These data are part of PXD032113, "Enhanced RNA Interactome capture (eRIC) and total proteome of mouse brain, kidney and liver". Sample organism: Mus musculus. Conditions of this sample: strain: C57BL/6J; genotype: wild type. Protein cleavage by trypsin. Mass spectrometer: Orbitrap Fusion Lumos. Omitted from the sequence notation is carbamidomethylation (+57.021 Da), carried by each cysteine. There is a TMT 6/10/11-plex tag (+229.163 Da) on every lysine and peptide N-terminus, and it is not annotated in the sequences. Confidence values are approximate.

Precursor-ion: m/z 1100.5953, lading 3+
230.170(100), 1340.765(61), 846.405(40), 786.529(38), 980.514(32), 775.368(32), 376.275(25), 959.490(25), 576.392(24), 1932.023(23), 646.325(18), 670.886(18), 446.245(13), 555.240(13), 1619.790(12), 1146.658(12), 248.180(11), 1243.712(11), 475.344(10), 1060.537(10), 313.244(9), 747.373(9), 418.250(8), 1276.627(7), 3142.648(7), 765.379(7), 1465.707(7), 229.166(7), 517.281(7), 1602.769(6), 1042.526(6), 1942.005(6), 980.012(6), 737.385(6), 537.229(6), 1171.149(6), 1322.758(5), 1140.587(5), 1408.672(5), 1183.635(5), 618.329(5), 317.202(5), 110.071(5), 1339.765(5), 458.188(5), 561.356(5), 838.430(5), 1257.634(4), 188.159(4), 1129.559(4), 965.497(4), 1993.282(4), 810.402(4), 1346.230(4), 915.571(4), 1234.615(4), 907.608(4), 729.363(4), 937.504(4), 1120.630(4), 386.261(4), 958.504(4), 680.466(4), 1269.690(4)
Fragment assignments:
y1 376.275
y2 475.344
y3 576.392
y5 786.529
y6 915.571
y9 1146.658
y10 1243.712
y11 1340.765
y11++ 670.886
y17++ 1120.630
y18++ 1171.149
b1 317.202
b2 446.245
b3 517.281
b4 646.325
b5 775.368
b6 846.405
b7 959.490
b8 1060.537
b11 1408.672
b12 1465.707
b13 1602.769
b14++ 980.514
b20++ 1257.634
y11-H2O 1322.758
b8-H2O 1042.526
b9-H2O 1129.559
b10-H2O 1276.627
b14-H2O 1942.005
b18-H2O++ 1140.587
a2 418.250
a4 618.329
a5 747.373
int(PGSSE) 458.188
int(PPGSSE) 555.240
H immonium 110.071
tag ion 230.170
First choice: SEAEEAITSFNGHKPPGSSEPITVK 0.99
Modified residues: only the fixed ones
Calculated mass: 3298.7654 Da
Precursor error: -0.4 ppm
Explained intensity: 78%
Source protein: ELAV-like protein 1 (Elavl1, P70372)